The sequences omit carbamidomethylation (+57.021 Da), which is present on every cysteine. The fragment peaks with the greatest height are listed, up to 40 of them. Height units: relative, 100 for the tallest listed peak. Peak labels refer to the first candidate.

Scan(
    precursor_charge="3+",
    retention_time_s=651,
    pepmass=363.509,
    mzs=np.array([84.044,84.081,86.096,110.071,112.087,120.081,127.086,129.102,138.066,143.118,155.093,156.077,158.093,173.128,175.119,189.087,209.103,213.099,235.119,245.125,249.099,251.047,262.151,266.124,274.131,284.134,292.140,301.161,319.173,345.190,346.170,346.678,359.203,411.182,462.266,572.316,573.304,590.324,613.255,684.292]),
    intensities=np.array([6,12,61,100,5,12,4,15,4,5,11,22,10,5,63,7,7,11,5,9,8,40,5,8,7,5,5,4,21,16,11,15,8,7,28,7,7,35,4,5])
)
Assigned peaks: y1 +H (156.08), y2 +G (213.10), y6 (613.26), y7 +A (684.29), y8++ +H (411.18), y1-H2O (138.07), a2 (143.12), internal HAG (266.12), internal GPH (292.14), immonium E-H2O (84.04), immonium L/I (86.10), immonium H (110.07)
Leading candidate: LGPHAGDVEGH
Estimated confidence: 0.85
Alternative assignments: none in contention
Modified residues: none
Elemental formula: C46H69N15O16
Share of listed intensity explained: 39%
Backbone bonds with an ion: 5 of 10
Source protein: Apolipoprotein A-IV (APOA4, P06727)
Organism: Homo sapiens
Precursor neutral mass: 1087.505 Da
Order not shown by the fragments: L1-P3, G6-E9

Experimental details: The sample was obtained from Homo sapiens. Recorded for this sample: material: aortic valve leaflet; extract: 4 M guanidine hydrochloride extract (core matrisome), deglycosylated. Enzymatic digestion was performed using trypsin. The instrument was Q Exactive HF, and the fragmentation method was HCD.